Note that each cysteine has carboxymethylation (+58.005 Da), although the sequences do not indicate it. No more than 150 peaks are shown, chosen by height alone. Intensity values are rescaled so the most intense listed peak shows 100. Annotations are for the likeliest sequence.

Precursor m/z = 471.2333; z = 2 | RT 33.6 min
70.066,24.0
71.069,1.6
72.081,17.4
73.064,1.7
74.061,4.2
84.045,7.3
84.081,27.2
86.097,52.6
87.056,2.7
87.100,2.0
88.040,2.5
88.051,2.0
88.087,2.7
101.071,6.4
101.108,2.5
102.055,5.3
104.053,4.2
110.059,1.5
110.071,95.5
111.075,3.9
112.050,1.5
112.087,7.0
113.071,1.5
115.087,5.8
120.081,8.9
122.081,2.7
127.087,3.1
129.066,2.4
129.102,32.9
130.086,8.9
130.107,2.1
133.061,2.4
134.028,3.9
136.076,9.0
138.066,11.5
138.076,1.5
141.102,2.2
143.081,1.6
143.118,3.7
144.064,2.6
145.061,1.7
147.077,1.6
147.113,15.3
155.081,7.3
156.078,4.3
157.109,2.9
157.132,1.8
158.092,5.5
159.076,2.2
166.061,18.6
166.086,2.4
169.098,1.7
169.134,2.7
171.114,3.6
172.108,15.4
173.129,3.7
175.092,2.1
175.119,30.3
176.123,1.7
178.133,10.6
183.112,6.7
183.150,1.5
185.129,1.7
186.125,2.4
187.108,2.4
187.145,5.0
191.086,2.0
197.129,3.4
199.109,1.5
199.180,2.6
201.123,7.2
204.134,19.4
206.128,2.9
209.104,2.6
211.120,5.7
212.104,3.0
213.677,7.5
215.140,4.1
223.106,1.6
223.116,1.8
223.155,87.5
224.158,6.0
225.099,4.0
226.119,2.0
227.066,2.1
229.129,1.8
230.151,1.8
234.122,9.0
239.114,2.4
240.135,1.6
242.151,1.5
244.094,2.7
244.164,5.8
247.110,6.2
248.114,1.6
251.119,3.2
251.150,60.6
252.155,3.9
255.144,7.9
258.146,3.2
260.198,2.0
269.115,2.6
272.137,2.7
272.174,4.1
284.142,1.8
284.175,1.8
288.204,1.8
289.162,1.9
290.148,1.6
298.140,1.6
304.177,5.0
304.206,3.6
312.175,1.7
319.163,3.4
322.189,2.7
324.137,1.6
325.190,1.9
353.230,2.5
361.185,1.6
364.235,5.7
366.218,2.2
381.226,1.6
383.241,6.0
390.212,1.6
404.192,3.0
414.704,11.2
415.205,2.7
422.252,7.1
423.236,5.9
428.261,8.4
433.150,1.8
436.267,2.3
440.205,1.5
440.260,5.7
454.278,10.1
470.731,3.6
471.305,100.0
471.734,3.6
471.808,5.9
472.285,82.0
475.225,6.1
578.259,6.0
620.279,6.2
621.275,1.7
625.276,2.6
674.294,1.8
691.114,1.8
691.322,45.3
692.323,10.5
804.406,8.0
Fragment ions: 110.071 imm(H), 223.155 a(2), 251.150 b(2), 86.097 imm(L/I), 691.322 y(6), 175.119 y(1), 692.323 y(6) isotope, 804.406 y(7), 112.087 imm(R-NH3), 101.071 AG-CO internal, 620.279 y(5), 224.158 a(2) isotope, 158.092 y(1)-NH3, 304.177 b(3)-H2O, 252.155 b(2) isotope, 111.075 imm(H) isotope, 143.118 GL-CO internal, 171.114 GL internal, 157.109 y(1)-H2O, 87.056 imm(N), 272.137 y(2)-NH3, 322.189 b(3), 129.066 AG internal, 87.100 imm(L/I) isotope, 289.162 y(2), 674.294 y(6)-NH3, 157.132 IA-CO internal, 433.150 y(3)-NH3, 185.129 IA internal, 176.123 y(1) isotope, 242.151 IAG internal
Proposed peptide: HIAGLCNR [98%]
Elemental formula: C38H64N14O12S
Monoisotopic mass: 940.4549 Da
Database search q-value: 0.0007
Measured neutral mass: 940.452 Da
Peptide ends: one end was not made by the enzyme

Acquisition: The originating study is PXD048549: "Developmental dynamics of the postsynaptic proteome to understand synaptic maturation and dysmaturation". The study covers Callithrix jacchus and Mus musculus. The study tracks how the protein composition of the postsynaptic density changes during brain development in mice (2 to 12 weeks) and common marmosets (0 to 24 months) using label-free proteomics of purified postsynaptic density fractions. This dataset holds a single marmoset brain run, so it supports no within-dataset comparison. Postsynaptic density purified by differential and sucrose gradient centrifugation; reduction, carboxymethylation, desalting, trypsin digestion; nano-LC C18 250 min gradient on Q Exactive HF-X, positive mode, top-10 data-dependent acquisition, label-free quantification. Experimental condition: health: normal; time: adult; extract: postsynaptic density fraction. Protein cleavage by trypsin. Fragmentation by HCD; spectra measured on Q Exactive HF-X.